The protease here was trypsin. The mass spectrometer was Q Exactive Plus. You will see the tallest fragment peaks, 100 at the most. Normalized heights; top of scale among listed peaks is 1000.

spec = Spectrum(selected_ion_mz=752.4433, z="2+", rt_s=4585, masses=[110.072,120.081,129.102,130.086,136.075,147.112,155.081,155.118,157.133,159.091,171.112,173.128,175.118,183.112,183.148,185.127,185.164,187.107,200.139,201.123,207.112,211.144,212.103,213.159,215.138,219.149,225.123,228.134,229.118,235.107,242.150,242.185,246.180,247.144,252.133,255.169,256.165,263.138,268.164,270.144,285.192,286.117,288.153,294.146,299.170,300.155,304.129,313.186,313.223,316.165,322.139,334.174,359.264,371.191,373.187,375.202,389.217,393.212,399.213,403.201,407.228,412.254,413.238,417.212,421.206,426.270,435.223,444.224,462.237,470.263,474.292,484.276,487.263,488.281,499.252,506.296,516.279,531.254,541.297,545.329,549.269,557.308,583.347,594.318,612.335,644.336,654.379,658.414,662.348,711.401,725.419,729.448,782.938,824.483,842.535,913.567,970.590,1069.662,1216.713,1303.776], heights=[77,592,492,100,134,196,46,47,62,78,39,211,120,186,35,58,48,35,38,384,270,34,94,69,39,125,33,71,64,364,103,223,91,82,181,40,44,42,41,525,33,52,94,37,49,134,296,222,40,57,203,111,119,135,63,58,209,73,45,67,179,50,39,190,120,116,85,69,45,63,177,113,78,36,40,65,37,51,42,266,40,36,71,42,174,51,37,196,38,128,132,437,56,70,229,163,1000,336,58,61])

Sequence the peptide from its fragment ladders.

Taking the precursor at m/z 752.4433 with its charge of 2+, we get a neutral mass of 1502.872 Da.

Take water plus a proton (19.018) as the start and read the y series from the C-terminus:
y1 147.112: +128.094 = K
y2 246.180: +99.068 = V
y3 359.264: +113.084 = L/I
y4 474.292: +115.028 = D
y5 545.329: +71.037 = A
y6 658.414: +113.085 = L/I
y7 729.448: +71.034 = A
y8 842.535: +113.087 = L/I
y9 913.567: +71.032 = A
y10 970.590: +57.023 = G
y11 1069.662: +99.072 = V
From the final y ion to the whole peptide (MH+): 434.22 = an unassigned stretch

Stepping through the b ions from the N-terminus, beginning from a proton (1.007):
b2 201.123: +200.116 = a gap that could be L/I + S, or T + V
b3 288.153: +87.030 = S
b4 435.223: +147.070 = F
b? 662.348: +227.125 = a gap that could be A + R, or L/I + N, or Q + V

These singly charged ions give only part of the sequence: {200.116}SFVGALALADLVK. L = Leu or Ile.

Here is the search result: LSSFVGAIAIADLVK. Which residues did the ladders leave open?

LS weighs 200.116, for the gap of 200.116.
The whole peptide comes to 1502.871 Da, against 1502.872 measured.

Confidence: 99%
Identified fragments: 147.11 = y1, 246.18 = y2, 359.26 = y3, 474.29 = y4, 545.33 = y5, 658.41 = y6, 729.45 = y7, 842.54 = y8, 913.57 = y9, 970.59 = y10, 1069.66 = y11, 201.12 = b2, 288.15 = b3, 435.22 = b4, 662.35 = b7, 129.10 = y1-18, 130.09 = y1-17, 183.11 = b2-18, 270.14 = b3-18, 417.21 = b4-18, 516.28 = b5-18, 644.34 = b7-18, 173.13 = a2, 407.23 = a4, 157.13 = internal AI-28, 185.13 = internal AI, 185.16 = internal LV-28, 207.11 = internal SF-28, 213.16 = internal LV, 219.15 = internal FV-28, 228.13 = internal VGA, 229.12 = internal DL, 235.11 = internal SF, 242.15 = internal GAI, 247.14 = internal FV, 256.17 = internal AIA, 300.16 = internal IAD, 304.13 = internal SSF-18, 313.19 = internal GAIA, 316.17 = internal SFV-18, 322.14 = internal SSF, 334.17 = internal SFV, 371.19 = internal AIAD, 375.20 = internal FVGA, 413.24 = internal IADL, 421.21 = internal SSFV, 120.08 = imm(F)